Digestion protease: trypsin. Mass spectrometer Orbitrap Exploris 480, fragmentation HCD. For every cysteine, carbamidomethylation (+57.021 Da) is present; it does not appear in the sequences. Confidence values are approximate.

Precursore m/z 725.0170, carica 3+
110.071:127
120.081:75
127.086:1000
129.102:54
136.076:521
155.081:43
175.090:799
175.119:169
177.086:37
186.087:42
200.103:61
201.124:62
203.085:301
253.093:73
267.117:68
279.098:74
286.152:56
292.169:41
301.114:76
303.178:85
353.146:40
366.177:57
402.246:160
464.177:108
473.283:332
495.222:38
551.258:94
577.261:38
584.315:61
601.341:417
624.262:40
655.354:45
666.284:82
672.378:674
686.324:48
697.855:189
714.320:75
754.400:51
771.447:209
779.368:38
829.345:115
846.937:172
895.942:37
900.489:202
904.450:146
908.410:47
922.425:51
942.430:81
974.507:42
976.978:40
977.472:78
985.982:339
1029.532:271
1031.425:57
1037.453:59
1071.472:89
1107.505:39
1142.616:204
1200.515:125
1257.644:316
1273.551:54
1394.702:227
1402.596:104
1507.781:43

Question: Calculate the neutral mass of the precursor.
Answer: Multiplying (m/z − 1.00728) by 3 gives a neutral mass of 2172.029 Da.

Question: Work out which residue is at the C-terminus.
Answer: R, arginine.

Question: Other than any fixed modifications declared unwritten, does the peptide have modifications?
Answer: No reportable modification.

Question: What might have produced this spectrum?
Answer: AMYDGQIHDIEEVAQAVQR [99%]

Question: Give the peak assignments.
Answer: 110.07: imm H; 136.08: imm Y; 175.09: a2+; 175.12: y1+; 186.09: int GQ; 200.10: int AQ; 203.09: b2+; 253.09: int HD; 279.10: int YD; 286.15: y2-NH3+; 301.11: int DGQ; 303.18: y2+; 366.18: int IHD; 402.25: y3+; 464.18: int YDGQ; 473.28: y4+; 495.22: int HDIE; 584.32: y5-NH3+; 601.34: y5+; 655.35: y6-NH3+; 672.38: y6+; 697.86: y12++; 754.40: y13++; 771.45: y7+; 846.94: y15++; 895.94: y16-NH3++; 900.49: y8+; 904.45: y16++; 976.98: y17-H2O++; 977.47: y17-NH3++; 985.98: y17++; 1029.53: y9+; 1031.43: b9+; 1142.62: y10+; 1257.64: y11+; 1273.55: b11+; 1394.70: y12+; 1402.60: b12+; 1507.78: y13+

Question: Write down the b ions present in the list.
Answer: b2, b9, b11 and b12.

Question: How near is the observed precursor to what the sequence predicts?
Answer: +1.0 ppm, based on a calculated m/z of 725.0163.

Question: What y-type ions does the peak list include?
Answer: y1, y2, y3, y4, y5, y6, y7, y8, y9, y10, y11, y12, y13, y15, y16 and y17.

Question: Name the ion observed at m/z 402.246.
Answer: m/z 402.246 is due to y3+, that is, the last 3 residues (VQR), charge 1+.